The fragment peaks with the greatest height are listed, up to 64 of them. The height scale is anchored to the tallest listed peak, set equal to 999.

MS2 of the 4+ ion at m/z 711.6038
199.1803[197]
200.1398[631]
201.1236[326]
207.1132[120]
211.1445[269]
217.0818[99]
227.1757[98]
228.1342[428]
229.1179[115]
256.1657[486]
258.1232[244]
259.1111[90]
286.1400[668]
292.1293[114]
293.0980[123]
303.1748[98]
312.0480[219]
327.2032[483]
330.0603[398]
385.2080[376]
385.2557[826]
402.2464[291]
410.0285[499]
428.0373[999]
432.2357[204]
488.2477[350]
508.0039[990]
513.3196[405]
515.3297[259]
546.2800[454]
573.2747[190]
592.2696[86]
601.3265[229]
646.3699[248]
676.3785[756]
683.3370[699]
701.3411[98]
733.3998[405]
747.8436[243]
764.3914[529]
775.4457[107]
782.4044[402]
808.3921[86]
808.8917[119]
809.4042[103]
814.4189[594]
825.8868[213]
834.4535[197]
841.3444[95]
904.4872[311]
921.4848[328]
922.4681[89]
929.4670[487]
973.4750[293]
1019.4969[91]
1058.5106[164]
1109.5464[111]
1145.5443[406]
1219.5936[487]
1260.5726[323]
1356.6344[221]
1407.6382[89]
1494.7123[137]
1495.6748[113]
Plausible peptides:
1. AALAWAESVTDIATSHAEDEVYQPLR - fairly confident
Explained intensity: 22% | Cleavages seen: 9 of 25 | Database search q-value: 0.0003 | Neutral mass: 2842.386 Da
Peak identities:
199.1803[197] [?]
200.1398[631] [?]
201.1236[326] [?]
207.1132[120] [?]
211.1445[269] [?]
217.0818[99] [?]
227.1757[98] [?]
228.1342[428] [?]
229.1179[115] [?]
256.1657[486] [b3]
258.1232[244] [?]
259.1111[90] [?]
286.1400[668] [?]
292.1293[114] [?]
293.0980[123] [?]
303.1748[98] [?]
312.0480[219] [?]
327.2032[483] [b4]
330.0603[398] [?]
385.2080[376] [?]
385.2557[826] [y3]
402.2464[291] [?]
410.0285[499] [?]
428.0373[999] [?]
432.2357[204] [?]
488.2477[350] [internal VYQP]
508.0039[990] [?]
513.3196[405] [y4]
515.3297[259] [?]
546.2800[454] [?]
573.2747[190] [?]
592.2696[86] [?]
601.3265[229] [?]
646.3699[248] [?]
676.3785[756] [y5]
683.3370[699] [?]
701.3411[98] [?]
733.3998[405] [?]
747.8436[243] [?]
764.3914[529] [?]
775.4457[107] [y6]
782.4044[402] [?]
808.3921[86] [y14++]
808.8917[119] [y14++ iso1]
809.4042[103] [?]
814.4189[594] [?]
825.8868[213] [?]
834.4535[197] [?]
841.3444[95] [?]
904.4872[311] [y7]
921.4848[328] [?]
922.4681[89] [?]
929.4670[487] [?]
973.4750[293] [?]
1019.4969[91] [?]
1058.5106[164] [?]
1109.5464[111] [?]
1145.5443[406] [?]
1219.5936[487] [y10]
1260.5726[323] [?]
1356.6344[221] [?]
1407.6382[89] [?]
1494.7123[137] [?]
1495.6748[113] [?]
Likely interfering peptide: GVEVVGVSFDSEFVHNAWR [z=3] - b3 286.1400, b4 385.2080, y3 432.2357, y4 546.2800, y5 683.3370, y6 782.4044, y8 1058.5106, y9 1145.5443, y10 1260.5726, y11 1407.6382

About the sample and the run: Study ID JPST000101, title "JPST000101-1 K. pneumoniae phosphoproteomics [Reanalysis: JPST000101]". Sample from Klebsiella pneumoniae. Recorded for this sample: extract: phosphopeptide enrichment. The proteins underwent trypsin digestion. Acquired on TripleTOF 5600.